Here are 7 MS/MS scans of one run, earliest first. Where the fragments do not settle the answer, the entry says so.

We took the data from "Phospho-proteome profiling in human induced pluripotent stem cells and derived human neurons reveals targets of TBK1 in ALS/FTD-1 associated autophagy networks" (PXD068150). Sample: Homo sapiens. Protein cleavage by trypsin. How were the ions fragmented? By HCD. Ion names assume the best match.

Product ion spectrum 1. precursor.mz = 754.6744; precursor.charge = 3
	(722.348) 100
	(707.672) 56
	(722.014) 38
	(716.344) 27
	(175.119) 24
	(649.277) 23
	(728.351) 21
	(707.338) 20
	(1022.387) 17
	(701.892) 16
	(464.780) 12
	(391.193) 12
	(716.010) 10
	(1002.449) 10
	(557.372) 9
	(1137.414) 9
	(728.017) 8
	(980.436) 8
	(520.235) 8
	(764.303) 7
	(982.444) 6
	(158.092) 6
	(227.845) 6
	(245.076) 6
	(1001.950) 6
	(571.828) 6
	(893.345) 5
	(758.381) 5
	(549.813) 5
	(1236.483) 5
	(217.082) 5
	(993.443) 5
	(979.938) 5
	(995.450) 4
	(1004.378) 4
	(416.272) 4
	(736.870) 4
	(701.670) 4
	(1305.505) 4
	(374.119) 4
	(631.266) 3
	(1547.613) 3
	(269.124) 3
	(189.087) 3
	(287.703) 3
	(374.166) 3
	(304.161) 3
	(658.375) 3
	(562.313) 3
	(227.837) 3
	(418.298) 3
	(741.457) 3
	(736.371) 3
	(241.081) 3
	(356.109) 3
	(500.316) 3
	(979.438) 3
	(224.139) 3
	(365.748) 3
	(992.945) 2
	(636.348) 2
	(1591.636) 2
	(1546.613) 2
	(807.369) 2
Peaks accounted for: y1 (175.119); y2 (304.161); y3 (391.193); y4 (520.235); y5 (649.277); y6 (764.303); y7 (893.345); y8 (1022.387); y9 (1137.414); y10 (1236.483); b1 (418.298); b2++ (287.703); b11++ (807.369); y1-NH3 (158.092); y3-NH3 (374.166); y5-H2O (631.266); y8-H2O (1004.378); y11-H3PO4 (1305.505); b2-NH3 (557.372); b4-NH3 (741.457); b6-H3PO4++ (464.780); b8-H3PO4++ (571.828); b9-H3PO4++ (636.348); b11-H3PO4++ (758.381); prec-H3PO4+++ (722.014); internal DEE-H2O (356.109); internal DEE (374.119)
First choice: [TMTpro]-LRPSTS[Phospho]VDEEDEESER
Chance of being right: 0.80
Other candidates: [TMTpro]-LRPST[Phospho]SVDEEDEESER (prob. 0.10); [TMTpro]-LRPS[Phospho]TSVDEEDEESER (prob. 0.05)
These differ only in where the modification sits.
Protein: Histone-lysine N-methyltransferase SETD1B (SETD1B, Q9UPS6)

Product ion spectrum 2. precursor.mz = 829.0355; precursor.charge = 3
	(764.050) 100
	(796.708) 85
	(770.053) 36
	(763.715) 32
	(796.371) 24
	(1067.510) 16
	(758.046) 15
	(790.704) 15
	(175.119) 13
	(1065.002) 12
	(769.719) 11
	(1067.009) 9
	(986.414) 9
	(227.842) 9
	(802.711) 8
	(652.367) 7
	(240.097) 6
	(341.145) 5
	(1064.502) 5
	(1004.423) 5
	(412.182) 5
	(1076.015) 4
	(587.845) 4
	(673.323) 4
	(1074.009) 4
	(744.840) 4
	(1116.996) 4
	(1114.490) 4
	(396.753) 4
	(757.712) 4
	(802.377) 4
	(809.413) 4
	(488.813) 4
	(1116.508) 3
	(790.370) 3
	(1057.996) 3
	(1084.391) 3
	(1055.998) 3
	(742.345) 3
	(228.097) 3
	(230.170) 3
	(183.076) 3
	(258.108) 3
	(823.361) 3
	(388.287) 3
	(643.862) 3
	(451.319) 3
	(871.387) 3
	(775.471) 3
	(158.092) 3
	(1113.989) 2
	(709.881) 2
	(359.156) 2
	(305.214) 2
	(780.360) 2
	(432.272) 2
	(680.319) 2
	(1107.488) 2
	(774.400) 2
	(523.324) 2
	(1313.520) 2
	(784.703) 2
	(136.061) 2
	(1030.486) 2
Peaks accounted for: y1 (175.119); y4++ (396.753); y5++ (432.272); y6++ (488.813); y16++ (1114.490); b3 (258.108); b4 (359.156); b7 (673.323); b10 (1084.391); y1-NH3 (158.092); y4-NH3 (775.471); y7-H3PO4++ (523.324); y8-H3PO4++ (587.845); y9-H3PO4++ (652.367); y10-H3PO4++ (709.881); y11-H3PO4++ (774.400); b2-H2O (183.076); b3-H2O (240.097); b4-H2O (341.145); b5-H2O (412.182); b8-H3PO4 (742.345); b9-H3PO4 (871.387); b10-H3PO4 (986.414); prec-H3PO4+++ (796.371); prec-NH3+++ (823.361); cleaved tag (305.214)
First choice: [Acetyl]-ASGTASRS[Phospho]EDEES[Phospho]LAGQK[TMTpro]R
Chance of being right: 0.90
Other candidates: [Acetyl]-ASGTAS[Phospho]RSEDEES[Phospho]LAGQK[TMTpro]R (prob. 0.10)
These differ only in where the modification sits.
PTMs: acetylation on the N-terminus, phosphorylation on S8, phosphorylation on S13 and a TMTpro tag on K18
Formula: C87[13C]7H160N28[15N]2O44P2
Protein: Microspherule protein 1 (MCRS1, Q96EZ8)
Order not shown by the fragments: A1-G3, A5-R7, S8-D10, E11-S13, G16-K18

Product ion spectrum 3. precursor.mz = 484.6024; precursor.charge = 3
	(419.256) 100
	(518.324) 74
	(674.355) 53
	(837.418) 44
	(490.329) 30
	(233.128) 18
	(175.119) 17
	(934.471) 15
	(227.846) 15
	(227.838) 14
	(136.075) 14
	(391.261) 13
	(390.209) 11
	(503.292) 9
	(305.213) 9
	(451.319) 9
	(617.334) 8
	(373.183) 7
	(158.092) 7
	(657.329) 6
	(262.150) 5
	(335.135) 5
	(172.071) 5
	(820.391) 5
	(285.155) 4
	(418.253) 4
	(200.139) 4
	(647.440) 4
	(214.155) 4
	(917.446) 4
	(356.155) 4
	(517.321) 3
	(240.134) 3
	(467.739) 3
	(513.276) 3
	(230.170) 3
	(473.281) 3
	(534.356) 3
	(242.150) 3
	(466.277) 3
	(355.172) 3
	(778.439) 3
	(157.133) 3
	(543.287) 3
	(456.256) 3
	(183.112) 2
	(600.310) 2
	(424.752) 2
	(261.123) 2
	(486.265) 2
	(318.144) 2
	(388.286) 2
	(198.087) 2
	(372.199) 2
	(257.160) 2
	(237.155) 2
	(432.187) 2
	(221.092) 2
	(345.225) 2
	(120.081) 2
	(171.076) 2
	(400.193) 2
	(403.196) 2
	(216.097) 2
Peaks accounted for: y1 (175.119); y2 (262.150); y3 (390.209); y4 (503.292); y5 (617.334); y6 (674.355); y7 (837.418); y8 (934.471); y8++ (467.739); b1 (419.256); b2 (518.324); b4 (778.439); y1-NH3 (158.092); y3-H2O (372.199); y3-NH3 (373.183); y4-NH3 (486.265); y5-NH3 (600.310); y6-NH3 (657.329); y7-NH3 (820.391); y8-NH3 (917.446); a1 (391.261); a2 (490.329); internal GN (172.071); internal QS-H2O (198.087); internal IQ-CO (214.155); internal QS (216.097); internal YG (221.092); internal PY-CO (233.128); internal IQ (242.150); internal PY (261.123); internal GNI (285.155); internal PYG (318.144); internal YGN (335.135); internal PYGN (432.187); imm(Y) (136.075); cleaved tag (305.213)
First choice: [TMTpro]-NVPYGNIQSR
Chance of being right: 0.99
PTMs: a TMTpro tag on the N-terminus
Formula: C57[13C]7H103N17[15N]2O19
Protein: Polypeptide N-acetylgalactosaminyltransferase 2 (GALNT2, Q10471)
Order not shown by the fragments: none

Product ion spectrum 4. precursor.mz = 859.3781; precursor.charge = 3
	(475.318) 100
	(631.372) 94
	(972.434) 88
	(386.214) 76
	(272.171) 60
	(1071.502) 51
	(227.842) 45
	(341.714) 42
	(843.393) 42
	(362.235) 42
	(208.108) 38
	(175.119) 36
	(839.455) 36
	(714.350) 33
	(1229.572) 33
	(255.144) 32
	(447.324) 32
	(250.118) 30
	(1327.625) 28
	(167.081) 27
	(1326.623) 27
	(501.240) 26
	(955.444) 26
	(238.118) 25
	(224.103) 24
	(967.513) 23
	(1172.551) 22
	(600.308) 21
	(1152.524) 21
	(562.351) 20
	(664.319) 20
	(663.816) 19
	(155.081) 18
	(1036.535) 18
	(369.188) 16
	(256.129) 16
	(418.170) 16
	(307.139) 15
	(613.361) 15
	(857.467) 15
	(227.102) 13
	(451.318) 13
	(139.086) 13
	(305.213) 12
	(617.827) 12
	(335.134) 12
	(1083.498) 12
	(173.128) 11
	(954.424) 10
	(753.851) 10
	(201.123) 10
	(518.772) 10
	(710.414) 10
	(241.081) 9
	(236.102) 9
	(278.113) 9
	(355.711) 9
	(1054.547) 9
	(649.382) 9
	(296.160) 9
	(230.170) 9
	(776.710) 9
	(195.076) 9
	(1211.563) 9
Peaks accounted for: y1 (175.119); y2 (272.171); y3 (386.214); y4 (501.240); y5 (600.308); y6 (714.350); y7 (843.393); y8 (972.434); y9 (1071.502); y10 (1172.551); y11 (1229.572); y12 (1326.623); y12++ (663.816); b1 (362.235); b2 (475.318); b3 (562.351); b6 (955.444); b7 (1083.498); y2-NH3 (255.144); y3-NH3 (369.188); y8-H2O (954.424); y11-H2O (1211.563); b4-H3PO4 (631.372); b6-H3PO4 (857.467); b8-H3PO4 (1152.524); a2 (447.324); internal PG (155.081); internal LS-CO (173.128); internal LS (201.123); internal PE (227.102); internal PGT-H2O (238.118); internal PGT (256.129); cleaved tag (305.213); y12++ M+1 (664.319); y12 M+1 (1327.625)
First choice: [TMTpro]-GLSS[Phospho]PEQS[Phospho]PGTVEENVDNPR
Chance of being right: 0.99
PTMs: a TMTpro tag on the N-terminus, phosphorylation on S4 and phosphorylation on S8
Formula: C94[13C]7H165N27[15N]2O45P2
Protein: Ras-specific guanine nucleotide-releasing factor 2 (RASGRF2, O14827)
Order not shown by the fragments: S4-E6

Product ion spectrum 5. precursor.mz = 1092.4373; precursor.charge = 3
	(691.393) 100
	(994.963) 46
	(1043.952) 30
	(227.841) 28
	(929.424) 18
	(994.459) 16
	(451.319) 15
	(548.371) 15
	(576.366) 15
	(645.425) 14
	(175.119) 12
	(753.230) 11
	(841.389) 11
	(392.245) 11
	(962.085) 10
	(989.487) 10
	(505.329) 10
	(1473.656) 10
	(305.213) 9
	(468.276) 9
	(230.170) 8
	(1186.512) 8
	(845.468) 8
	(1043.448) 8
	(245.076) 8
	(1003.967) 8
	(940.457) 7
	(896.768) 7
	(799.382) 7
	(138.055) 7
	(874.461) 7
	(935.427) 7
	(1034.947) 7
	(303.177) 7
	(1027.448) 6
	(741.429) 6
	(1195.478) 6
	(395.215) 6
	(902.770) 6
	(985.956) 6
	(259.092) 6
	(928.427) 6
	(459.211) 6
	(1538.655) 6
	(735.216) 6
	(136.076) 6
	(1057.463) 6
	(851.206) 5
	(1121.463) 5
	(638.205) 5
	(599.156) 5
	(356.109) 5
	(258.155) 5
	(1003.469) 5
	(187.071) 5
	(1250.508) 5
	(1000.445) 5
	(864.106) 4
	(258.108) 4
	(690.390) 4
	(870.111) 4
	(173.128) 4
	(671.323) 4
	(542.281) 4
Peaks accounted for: y1 (175.119); y3 (459.211); y8 (1121.463); y9 (1250.508); b1 (392.245); b2 (505.329); b3 (576.366); b4 (691.393); b6 (845.468); y2-CH4SO (258.155); y3-CH4SO (395.215); y4-CH4SO (542.281); y5-CH4SO (671.323); y6-CH4SO (799.382); y7-CH4SO (928.427); y8-CH4SO (1057.463); y9-CH4SO (1186.512); y12-CH4SO (1473.656); b7-H2O (994.459); a3 (548.371); cleaved tag (305.213)
First choice: [TMTpro]-SLADPGS[Phospho]S[Phospho]DDDDVSSLEEEQEFHM[Oxidation]R
Chance of being right: 0.35
Other candidates: [TMTpro]-SLADPGSS[Phospho]DDDDVS[Phospho]SLEEEQEFHM[Oxidation]R (prob. 0.10); [TMTpro]-SLADPGSS[Phospho]DDDDVSS[Phospho]LEEEQEFHM[Oxidation]R (prob. 0.10); [TMTpro]-SLADPGS[Phospho]SDDDDVS[Phospho]SLEEEQEFHM[Oxidation]R (prob. 0.10)
These differ only in where the modification sits.

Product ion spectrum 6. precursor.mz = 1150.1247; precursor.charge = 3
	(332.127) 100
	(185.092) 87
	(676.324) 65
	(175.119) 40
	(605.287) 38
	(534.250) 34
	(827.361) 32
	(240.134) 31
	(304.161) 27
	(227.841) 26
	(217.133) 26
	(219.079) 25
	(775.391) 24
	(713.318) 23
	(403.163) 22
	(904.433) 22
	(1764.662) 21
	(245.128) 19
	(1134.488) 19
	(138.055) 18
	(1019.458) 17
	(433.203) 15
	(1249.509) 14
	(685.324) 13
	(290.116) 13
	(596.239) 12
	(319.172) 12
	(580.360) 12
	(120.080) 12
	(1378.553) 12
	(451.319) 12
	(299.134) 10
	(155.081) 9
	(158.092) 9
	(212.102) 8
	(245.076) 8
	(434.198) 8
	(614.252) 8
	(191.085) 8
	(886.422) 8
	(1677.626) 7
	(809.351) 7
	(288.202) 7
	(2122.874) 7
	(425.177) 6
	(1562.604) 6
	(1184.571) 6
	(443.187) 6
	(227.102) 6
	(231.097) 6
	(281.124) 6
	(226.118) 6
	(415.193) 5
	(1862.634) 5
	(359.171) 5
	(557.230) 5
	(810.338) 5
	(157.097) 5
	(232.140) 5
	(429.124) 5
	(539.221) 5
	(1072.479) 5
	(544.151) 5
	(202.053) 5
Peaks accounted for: y1 (175.119); y2 (304.161); y3 (433.203); y4 (534.250); y5 (605.287); y6 (676.324); y7 (775.391); y8 (904.433); y9 (1019.458); y10 (1134.488); y11 (1249.509); y12 (1378.553); y16 (1862.634); b2 (185.092); b3 (332.127); b4 (403.163); b7 (614.252); y1-NH3 (158.092); y3-H2O (415.193); y8-H2O (886.422); y14-H3PO4 (1562.604); y15-H3PO4 (1677.626); y16-H3PO4 (1764.662); b6-H2O (539.221); a2 (157.097); internal PG (155.081); internal AM[Oxidation]-CO (191.085); internal NP (212.102); internal PF-CO (217.133); internal AM[Oxidation] (219.079); internal APG (226.118); internal TE (231.097); internal DE (245.076); internal PF (245.128); internal AM[Oxidation]A (290.116); internal PGGS (299.134); internal NPF (359.171); internal PGGSGS (443.187); imm(F) (120.080)
First choice: [Acetyl]-AAM[Oxidation]APGGSGSGGGVNPFLSDS[Phospho]DEDDDEVAATEER
Chance of being right: 0.95
PTMs: acetylation on the N-terminus, oxidation on M3 and phosphorylation on S21
Formula: C135H207N38O64PS
Protein: RAB11-binding protein RELCH (RELCH, Q9P260)
Order not shown by the fragments: A1-A2, P5-G7, S8-L18, S19-D22

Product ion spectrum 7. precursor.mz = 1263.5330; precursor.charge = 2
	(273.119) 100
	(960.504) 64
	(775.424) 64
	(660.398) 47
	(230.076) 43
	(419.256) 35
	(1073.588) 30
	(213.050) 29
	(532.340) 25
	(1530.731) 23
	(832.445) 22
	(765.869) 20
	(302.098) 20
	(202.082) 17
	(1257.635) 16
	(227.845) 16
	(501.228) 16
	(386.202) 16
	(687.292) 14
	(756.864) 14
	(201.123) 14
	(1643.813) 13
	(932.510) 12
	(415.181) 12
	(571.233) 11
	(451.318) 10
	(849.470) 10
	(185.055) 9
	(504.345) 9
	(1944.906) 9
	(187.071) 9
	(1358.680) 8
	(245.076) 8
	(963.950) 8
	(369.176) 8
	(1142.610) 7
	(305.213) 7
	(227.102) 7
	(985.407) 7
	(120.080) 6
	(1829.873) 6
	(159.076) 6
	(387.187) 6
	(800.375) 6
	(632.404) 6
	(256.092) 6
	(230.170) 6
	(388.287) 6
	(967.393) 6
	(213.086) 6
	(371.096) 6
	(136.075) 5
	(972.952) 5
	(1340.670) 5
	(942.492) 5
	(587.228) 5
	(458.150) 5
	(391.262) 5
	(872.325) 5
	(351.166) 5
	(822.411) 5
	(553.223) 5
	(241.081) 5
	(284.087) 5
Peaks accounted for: y3 (371.096); b1 (419.256); b2 (532.340); b3 (660.398); b4 (775.424); b5 (832.445); b6 (960.504); b7 (1073.588); y2-H3PO4 (202.082); y3-H3PO4 (273.119); y4-H3PO4 (386.202); y5-H3PO4 (501.228); y7-H3PO4 (687.292); y8-H3PO4 (800.375); b6-H2O (942.492); b8-H3PO4 (1142.610); b9-H3PO4 (1257.635); b10-H3PO4 (1358.680); b12-H3PO4 (1530.731); b13-H3PO4 (1643.813); b15-H3PO4 (1829.873); b16-H3PO4 (1944.906); a1 (391.262); a2 (504.345); a3 (632.404); a6 (932.510); internal TG (159.076); internal GE (187.071); internal ED (245.076); internal GED-H2O (284.087); internal GED (302.098); internal TGDL (387.187); internal DLGE (415.181); cleaved tag (305.213)
First choice: [TMTpro]-NLQDGQIS[Phospho]DTGDLGEDIAS[Phospho]N
Chance of being right: 0.90
Other candidates: [TMTpro]-NLQDGQISDT[Phospho]GDLGEDIAS[Phospho]N (prob. 0.05)
These differ only in where the modification sits.
PTMs: a TMTpro tag on the N-terminus, phosphorylation on S8 and phosphorylation on S19
Formula: C90[13C]7H159N25[15N]2O47P2
Protein: Kinesin-like protein KIF21A (KIF21A, Q7Z4S6)
Order not shown by the fragments: S8-I17, A18-N20